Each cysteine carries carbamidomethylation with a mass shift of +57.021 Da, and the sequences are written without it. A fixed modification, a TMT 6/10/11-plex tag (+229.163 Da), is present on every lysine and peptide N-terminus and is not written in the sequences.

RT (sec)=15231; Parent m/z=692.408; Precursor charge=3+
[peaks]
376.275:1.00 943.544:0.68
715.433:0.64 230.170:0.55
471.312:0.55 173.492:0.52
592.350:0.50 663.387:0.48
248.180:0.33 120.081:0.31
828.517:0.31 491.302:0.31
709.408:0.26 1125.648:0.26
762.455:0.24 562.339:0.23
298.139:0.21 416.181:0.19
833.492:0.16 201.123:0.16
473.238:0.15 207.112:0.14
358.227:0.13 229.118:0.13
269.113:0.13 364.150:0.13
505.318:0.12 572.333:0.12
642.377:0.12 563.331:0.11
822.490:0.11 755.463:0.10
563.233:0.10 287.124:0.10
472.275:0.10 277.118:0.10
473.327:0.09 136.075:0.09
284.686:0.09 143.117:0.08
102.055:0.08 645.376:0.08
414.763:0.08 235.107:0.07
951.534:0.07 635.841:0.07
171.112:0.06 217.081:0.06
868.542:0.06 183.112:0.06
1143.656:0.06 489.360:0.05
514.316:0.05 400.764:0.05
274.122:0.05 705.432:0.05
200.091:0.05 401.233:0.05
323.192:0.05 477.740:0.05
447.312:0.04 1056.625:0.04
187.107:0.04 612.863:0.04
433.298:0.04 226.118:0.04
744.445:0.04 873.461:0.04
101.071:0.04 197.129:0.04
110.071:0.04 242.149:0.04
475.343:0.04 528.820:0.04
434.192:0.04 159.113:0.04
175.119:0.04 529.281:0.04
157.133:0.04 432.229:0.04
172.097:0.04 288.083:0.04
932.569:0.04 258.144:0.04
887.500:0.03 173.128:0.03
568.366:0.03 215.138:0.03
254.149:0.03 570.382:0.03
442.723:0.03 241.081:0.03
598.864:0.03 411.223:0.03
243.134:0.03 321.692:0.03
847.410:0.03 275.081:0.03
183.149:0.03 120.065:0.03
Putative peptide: QLPFIDISVAVATDK (prob. 99%)
Modified residues: only the fixed ones
Chemical formula: C90[13C]8H161N19[15N]2O27
Cleavages seen: 14 of 14
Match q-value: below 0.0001
Order not shown by the fragments: none
Peak annotations: 376.275: y1, 491.302: y2, 592.350: y3, 663.387: y4, 762.455: y5, 833.492: y6, 358.227: b1, 471.312: b2, 568.366: b3, 715.433: b4, 828.517: b5, 943.544: b6, 1056.625: b7, 1143.656: b8, 645.376: y4-18, 323.192: y4-18^2, 744.445: y5-18, 1125.648: b8-18, 143.117: internal VA-28, 159.113: internal SV-28, 171.112: internal VA, 173.128: internal IS-28, 183.112: internal IS-18, 187.107: internal SV, 201.123: internal IS, 217.081: internal TD, 229.118: internal ID, 242.149: internal AVA, 258.144: internal SVA, 473.238: internal PFID, 101.071: immonium Q, 120.081: immonium F, 230.170: whole tag

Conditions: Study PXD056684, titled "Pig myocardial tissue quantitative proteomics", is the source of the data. Sample organism: Sus scrofa domesticus. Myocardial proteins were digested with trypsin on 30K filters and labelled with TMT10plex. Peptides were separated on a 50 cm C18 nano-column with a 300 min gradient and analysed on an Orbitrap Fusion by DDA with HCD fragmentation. The sample: strain: Large White; material: myocardial tissue. The digest was prepared with trypsin. Instrument: Orbitrap Fusion; fragmentation: HCD.